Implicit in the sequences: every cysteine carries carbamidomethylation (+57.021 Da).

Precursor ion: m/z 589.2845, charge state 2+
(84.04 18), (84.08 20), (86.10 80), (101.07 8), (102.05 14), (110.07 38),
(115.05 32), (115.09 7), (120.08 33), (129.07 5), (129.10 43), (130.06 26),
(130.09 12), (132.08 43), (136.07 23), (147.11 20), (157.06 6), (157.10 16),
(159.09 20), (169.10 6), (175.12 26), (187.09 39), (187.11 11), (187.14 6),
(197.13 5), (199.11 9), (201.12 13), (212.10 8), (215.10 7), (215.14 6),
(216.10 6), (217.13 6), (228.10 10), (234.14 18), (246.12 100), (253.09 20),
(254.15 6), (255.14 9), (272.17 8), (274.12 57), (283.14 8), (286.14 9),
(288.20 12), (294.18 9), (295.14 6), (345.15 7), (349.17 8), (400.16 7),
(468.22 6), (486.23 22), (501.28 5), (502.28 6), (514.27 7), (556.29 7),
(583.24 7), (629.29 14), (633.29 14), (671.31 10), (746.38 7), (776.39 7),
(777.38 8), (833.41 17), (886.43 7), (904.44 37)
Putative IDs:
1) SWASLFHDSK, probability 99%
Modifications: none
Precursor error: -1.6 ppm
Matched intensity: 56%
Bond coverage: 8 of 9
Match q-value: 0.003
Species: Homo sapiens
Precursor neutral mass: 1176.554 Da
Residues whose order the peaks leave open: S1-W2
Annotated peaks:
- 246.12: a2
- 86.10: Imm-L/I
- 274.12: b2
- 129.10: y1-H2O
- 110.07: Imm-H
- 904.44: y8
- 120.08: Imm-F
- 486.23: y4
- 84.08: Imm-K-NH3
- 253.09: int HD
- 147.11: y1
- 159.09: Imm-W
- 234.14: y2
- 833.41: y7
- 633.29: y5
- 201.12: int SL
- 130.09: y1-NH3
- 349.17: y3
- 400.16: int FHD
- 886.43: y8-H2O
- 345.15: b3
- 746.38: y6
- 468.22: y4-H2O

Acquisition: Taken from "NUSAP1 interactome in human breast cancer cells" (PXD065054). Sample from Homo sapiens. Experimental condition: strain: MDA-MB-231; material: cell lysate; genotype: stable Flag-NUSAP1 expression; health: triple-negative breast cancer; treatment: MG132; dose: 10 µM; time: 6 h; extract: anti-Flag immunoprecipitation. The enzyme used for digestion was trypsin. Fragmentation: HCD; instrument: Q Exactive HF.